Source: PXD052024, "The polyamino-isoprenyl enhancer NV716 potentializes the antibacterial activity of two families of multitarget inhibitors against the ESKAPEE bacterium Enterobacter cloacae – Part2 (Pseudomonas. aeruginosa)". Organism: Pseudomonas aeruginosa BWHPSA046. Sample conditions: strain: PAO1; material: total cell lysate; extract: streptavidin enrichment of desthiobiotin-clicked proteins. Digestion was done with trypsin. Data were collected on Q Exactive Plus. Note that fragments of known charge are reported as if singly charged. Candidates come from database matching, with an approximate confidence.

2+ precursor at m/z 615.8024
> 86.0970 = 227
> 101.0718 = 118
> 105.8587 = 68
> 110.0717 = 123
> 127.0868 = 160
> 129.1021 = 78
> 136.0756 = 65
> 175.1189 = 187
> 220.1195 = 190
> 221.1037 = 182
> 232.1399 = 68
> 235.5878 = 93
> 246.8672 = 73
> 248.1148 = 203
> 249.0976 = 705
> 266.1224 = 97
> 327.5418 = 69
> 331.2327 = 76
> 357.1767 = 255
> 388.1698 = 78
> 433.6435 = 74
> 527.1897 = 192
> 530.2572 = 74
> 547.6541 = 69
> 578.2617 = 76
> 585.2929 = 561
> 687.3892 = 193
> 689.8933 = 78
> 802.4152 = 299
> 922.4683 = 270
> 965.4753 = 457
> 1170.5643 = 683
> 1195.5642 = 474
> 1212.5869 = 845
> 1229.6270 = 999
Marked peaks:
249.0976	b2-NH3
965.4753	y8
802.4152	y7
86.0970	immonium L/I
248.1148	b2-H2O
687.3892	y6
527.1897	b4-NH3
175.1189	y1
110.0717	immonium H
101.0718	a1
266.1224	b2
232.1399	y2
136.0756	immonium Y
Putative IDs:
  QHYDGNLK[Carbamyl]GR	85%
Modified residues: carbamylation on K8 | Formula: C51H79N19O17 | Calculated mass: 1229.5901 Da | Explained intensity: 35% | Bond coverage: 5 of 9 | Protein match: Urocanate hydratase (hutU, Q9HU83) | Location: 159-168 | Protein's organism: Pseudomonas aeruginosa | Order not shown by the fragments: Q1-H2, G5-K8